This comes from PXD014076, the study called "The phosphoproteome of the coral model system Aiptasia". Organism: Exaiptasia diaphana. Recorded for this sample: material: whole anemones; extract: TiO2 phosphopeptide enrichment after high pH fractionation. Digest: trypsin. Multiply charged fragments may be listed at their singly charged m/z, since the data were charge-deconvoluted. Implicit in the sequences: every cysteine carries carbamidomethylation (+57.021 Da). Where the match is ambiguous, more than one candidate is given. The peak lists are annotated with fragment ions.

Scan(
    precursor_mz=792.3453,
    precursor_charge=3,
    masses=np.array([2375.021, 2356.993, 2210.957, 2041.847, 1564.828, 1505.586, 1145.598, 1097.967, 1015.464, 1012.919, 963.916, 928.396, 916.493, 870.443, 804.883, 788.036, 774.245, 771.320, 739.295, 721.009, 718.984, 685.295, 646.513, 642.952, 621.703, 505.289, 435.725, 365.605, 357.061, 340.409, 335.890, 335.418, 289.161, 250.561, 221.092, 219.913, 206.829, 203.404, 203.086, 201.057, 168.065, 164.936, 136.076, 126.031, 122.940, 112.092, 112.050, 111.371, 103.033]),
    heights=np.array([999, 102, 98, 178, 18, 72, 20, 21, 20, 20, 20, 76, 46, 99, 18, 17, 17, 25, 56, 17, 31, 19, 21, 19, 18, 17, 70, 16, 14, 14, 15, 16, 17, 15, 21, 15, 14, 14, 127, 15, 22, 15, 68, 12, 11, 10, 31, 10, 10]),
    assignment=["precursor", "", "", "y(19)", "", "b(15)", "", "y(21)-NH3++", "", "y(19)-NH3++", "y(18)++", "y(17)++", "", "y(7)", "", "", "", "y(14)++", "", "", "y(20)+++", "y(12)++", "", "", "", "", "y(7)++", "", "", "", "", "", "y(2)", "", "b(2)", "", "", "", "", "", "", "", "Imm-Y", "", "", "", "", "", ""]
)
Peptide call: YGIDATNVGDEGGFAPNIQENR and a calcium ion in place of two protons (+37.947 Da), position not fixed by the fragments
Conf.: 40%